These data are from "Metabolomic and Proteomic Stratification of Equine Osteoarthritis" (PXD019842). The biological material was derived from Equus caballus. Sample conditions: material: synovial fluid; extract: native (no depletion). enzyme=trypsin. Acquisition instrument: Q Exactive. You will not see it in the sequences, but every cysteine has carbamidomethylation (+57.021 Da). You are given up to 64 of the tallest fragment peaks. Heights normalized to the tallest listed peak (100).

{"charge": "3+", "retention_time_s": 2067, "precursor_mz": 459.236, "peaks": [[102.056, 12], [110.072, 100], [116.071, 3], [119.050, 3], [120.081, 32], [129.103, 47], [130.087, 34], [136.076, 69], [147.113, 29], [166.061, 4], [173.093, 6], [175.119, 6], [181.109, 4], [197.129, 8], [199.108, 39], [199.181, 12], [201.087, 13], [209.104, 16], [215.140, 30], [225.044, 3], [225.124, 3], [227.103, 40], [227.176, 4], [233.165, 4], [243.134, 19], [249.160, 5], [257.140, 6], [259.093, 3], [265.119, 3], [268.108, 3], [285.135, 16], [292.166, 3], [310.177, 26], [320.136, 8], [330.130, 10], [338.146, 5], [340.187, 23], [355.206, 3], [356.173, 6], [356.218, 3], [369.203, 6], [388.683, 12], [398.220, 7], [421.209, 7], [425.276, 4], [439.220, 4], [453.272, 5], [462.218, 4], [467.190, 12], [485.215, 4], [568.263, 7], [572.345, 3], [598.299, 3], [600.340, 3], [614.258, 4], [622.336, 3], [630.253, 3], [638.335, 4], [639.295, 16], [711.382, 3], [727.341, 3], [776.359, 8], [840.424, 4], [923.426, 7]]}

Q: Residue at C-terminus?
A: K, lysine.

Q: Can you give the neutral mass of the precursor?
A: A neutral mass of 1374.686 Da follows from (m/z − 1.00728) × 3.

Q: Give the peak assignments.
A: 147.113 -> y1 | 310.177 -> y2 | 439.220 -> y3 | 568.263 -> y4 | 639.295 -> y5 | 776.359 -> y6 | 388.683 -> y6++ | 923.426 -> y7 | 462.218 -> y7++ | 227.103 -> b2 | 340.187 -> b3 | 453.272 -> b4 | 600.340 -> b5 | 369.203 -> b6++ | 129.103 -> y1-H2O | 130.087 -> y1-NH3 | 292.166 -> y2-H2O | 421.209 -> y3-H2O | 199.108 -> a2 | 425.276 -> a4 | 572.345 -> a5 | 173.093 -> internal AE-CO | 181.109 -> internal HA-CO | 199.181 -> internal LL-CO | 201.087 -> internal AE | 209.104 -> internal HA | 215.140 -> internal EL-CO | 225.124 -> internal EL-H2O | 227.176 -> internal LL | 243.134 -> internal EL | 257.140 -> internal FH-CO | 259.093 -> internal EE | 285.135 -> internal FH | 320.136 -> internal HAE-H2O | 330.130 -> internal AEE | 338.146 -> internal HAE | 356.173 -> internal FHA | 356.218 -> internal ELL | 398.220 -> internal LFH | 467.190 -> internal HAEE | 485.215 -> internal FHAE | 102.056 -> E immonium | 110.072 -> H immonium | 120.081 -> F immonium | 136.076 -> Y immonium

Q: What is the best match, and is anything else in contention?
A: PELLFHAEEYK, 0.99

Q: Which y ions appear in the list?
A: y1, y2, y3, y4, y5, y6 and y7.